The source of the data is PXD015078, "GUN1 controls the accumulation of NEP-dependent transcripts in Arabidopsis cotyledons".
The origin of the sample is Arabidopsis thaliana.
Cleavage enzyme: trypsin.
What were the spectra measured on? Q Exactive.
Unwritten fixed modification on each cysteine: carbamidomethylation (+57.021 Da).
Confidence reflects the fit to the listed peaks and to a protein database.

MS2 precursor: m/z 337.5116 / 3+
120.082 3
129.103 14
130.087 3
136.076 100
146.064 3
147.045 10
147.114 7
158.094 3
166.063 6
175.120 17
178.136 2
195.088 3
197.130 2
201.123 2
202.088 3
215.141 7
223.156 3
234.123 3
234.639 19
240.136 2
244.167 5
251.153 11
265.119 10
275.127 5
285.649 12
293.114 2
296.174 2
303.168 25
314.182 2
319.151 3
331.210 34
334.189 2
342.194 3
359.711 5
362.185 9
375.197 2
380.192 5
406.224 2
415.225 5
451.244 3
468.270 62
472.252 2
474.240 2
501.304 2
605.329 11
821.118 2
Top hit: YELHHGVR (prob. 0.99)
Elemental formula: C45H67N15O12 | Calculated mass: 1009.5094 Da | Precursor error: +3.6 ppm | Cleavages seen: 5 of 7 | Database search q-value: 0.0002 | Observed mass: 1009.513 Da | Order taken from the database: Y1-E2, G6-V7
Interpreted peaks: 136.076 = immonium Y, 158.094 = y1-NH3, 175.120 = y1, 195.088 = int(HG), 223.156 = int(LH-CO), 234.639 = y4(2+), 251.153 = int(LH), 265.119 = a2, 275.127 = int(HH), 293.114 = b2, 303.168 = y5(2+), 314.182 = y3-NH3, 331.210 = y3, 359.711 = y6(2+), 362.185 = int(ELH-H2O), 380.192 = int(ELH), 415.225 = y7-H2O(2+), 451.244 = y4-NH3, 468.270 = y4, 605.329 = y5